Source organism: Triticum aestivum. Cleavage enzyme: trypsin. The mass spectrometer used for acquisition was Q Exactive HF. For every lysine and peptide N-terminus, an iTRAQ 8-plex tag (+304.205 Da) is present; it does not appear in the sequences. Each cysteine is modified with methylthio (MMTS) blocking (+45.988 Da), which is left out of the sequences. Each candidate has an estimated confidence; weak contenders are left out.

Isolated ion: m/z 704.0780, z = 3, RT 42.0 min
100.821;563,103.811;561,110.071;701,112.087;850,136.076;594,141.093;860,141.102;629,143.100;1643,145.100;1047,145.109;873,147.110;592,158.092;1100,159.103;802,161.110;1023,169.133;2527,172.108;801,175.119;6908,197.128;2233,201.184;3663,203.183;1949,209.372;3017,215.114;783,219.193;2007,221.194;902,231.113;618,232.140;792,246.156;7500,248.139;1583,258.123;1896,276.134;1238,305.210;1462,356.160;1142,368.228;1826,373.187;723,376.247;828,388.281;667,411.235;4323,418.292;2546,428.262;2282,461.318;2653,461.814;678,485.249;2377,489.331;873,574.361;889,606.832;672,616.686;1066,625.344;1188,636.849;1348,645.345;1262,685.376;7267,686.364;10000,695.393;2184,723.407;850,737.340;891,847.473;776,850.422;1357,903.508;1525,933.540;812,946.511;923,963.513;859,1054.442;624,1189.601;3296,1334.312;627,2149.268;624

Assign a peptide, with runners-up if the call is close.
1) LAKPEILSSTTDAR | 99%

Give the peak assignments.
175.119 is y1 +R | 246.156 is y2 +A | 737.340 is y7 | 850.422 is y8 +L | 963.513 is y9 +I | 1189.601 is y11 +PE | 418.292 is b1 +L | 489.331 is b2 +A | 461.318 is b3++ +K | 574.361 is b5++ +PE | 158.092 is y1-NH3 | 112.087 is imm(R-NH3) | 305.210 is whole tag